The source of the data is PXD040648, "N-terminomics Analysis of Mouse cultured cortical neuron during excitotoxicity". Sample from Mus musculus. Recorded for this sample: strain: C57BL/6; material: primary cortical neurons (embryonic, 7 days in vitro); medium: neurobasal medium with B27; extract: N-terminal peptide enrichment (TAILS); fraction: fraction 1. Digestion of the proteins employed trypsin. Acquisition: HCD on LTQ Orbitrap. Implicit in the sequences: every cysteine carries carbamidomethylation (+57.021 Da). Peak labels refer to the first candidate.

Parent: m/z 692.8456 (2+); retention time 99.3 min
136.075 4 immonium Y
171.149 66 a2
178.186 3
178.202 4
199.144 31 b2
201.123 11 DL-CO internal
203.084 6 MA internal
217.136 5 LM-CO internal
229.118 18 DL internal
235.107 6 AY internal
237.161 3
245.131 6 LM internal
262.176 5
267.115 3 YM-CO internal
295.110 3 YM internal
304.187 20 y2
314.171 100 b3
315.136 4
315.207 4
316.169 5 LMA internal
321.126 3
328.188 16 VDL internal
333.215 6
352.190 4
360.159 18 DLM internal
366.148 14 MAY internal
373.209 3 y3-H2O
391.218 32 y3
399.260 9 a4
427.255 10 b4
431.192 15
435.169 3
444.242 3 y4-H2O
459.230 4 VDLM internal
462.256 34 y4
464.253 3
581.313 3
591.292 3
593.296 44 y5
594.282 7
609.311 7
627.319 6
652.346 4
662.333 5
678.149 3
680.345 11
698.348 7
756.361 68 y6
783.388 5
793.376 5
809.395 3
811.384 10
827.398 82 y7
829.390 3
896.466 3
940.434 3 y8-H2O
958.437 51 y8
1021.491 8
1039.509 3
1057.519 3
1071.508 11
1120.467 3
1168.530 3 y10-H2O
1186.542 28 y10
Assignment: VVDLMAYMASK[Dimethyl]E - fairly high
Elemental formula: C61H101N13O19S2
Calculated mass: 1383.6778 Da
Cleavages seen: 9 of 11